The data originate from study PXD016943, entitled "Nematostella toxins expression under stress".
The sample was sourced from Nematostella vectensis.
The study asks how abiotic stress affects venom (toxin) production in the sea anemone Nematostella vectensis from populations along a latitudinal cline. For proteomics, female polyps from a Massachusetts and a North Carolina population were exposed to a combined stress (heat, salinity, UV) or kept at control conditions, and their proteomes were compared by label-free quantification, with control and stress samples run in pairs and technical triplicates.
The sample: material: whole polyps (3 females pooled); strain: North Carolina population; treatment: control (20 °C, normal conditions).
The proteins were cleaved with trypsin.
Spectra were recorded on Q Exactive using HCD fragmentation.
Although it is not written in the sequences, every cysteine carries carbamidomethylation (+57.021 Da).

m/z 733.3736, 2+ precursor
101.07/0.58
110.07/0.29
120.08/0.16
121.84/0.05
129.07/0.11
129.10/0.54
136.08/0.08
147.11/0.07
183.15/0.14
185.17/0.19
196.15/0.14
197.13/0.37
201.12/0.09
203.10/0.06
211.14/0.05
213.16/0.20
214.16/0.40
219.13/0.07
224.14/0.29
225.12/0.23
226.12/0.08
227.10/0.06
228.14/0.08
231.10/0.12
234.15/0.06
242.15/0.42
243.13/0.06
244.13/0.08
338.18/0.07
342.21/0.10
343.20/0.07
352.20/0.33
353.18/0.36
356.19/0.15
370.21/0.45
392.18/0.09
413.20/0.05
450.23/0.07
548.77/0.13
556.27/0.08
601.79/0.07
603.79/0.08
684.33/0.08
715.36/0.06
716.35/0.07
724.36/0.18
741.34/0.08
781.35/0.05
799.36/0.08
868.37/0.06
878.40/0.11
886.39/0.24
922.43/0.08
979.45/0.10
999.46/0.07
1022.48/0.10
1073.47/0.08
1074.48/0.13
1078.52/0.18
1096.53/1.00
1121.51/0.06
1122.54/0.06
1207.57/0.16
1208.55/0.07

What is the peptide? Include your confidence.
* QLQPLSDQAEHTV (99%)

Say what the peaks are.
y10 = 1096.53, a1 = 101.07, b3 = 370.21, b2 = 242.15, a2 = 214.16, b3-17 = 353.18, b3-18 = 352.20, b2-18 = 224.14, imm(H) = 110.07, y8 = 886.39, b2-17 = 225.12, y10-18 = 1078.52, parent-18^2 = 724.36, y11-17 = 1207.57, y3 = 356.19, internal PL-28 = 183.15, y10^2 = 548.77, y2-18 = 201.12, y7 = 799.36, y11-18^2 = 603.79, internal QP = 226.12, y6 = 684.33, y5 = 556.27, y2 = 219.13, y3-18 = 338.18, y8-18 = 868.37, internal PL = 211.14, y7-18 = 781.35, internal PLSD = 413.20